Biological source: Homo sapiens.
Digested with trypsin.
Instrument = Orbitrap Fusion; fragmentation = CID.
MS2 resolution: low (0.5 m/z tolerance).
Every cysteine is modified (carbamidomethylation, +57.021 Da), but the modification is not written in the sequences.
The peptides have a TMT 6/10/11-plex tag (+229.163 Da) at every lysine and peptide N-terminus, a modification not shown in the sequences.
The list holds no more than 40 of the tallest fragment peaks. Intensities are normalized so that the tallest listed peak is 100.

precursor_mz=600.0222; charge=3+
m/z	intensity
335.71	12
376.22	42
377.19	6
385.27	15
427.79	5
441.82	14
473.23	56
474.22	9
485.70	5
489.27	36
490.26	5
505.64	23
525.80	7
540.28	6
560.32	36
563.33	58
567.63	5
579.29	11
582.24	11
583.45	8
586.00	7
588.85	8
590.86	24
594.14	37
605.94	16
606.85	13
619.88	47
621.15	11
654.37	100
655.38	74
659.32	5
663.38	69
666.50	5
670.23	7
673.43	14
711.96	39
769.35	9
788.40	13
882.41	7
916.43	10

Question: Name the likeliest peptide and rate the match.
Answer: SESHVIQDIALK
Confidence in the match: confident, 99%

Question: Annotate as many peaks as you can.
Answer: b4^2+ at 335.71; y1 at 376.22; y1 iso1 at 377.19; b5^2+ at 385.27; b6^2+ at 441.82; y2 at 489.27; y2 iso1 at 490.26; b7^2+ at 505.64; y3 at 560.32; b8^2+ at 563.33; p-H2O^3+ at 594.14; b9^2+ at 619.88; b4 at 670.23; y4 at 673.43; b11^2+ at 711.96; b5 at 769.35; y5 at 788.40; b6 at 882.41; y6 at 916.43

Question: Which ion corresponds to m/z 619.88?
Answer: That's b9^2+ at m/z 619.88, in other words the first 9 residues (SESHVIQDI), charge 2+.

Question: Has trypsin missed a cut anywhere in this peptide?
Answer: Zero.

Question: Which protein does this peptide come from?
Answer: DENN domain-containing protein 10 (DENND10, Q8TCE6), residues 293 to 304.

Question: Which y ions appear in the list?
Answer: y1, y2, y3, y4, y5 and y6.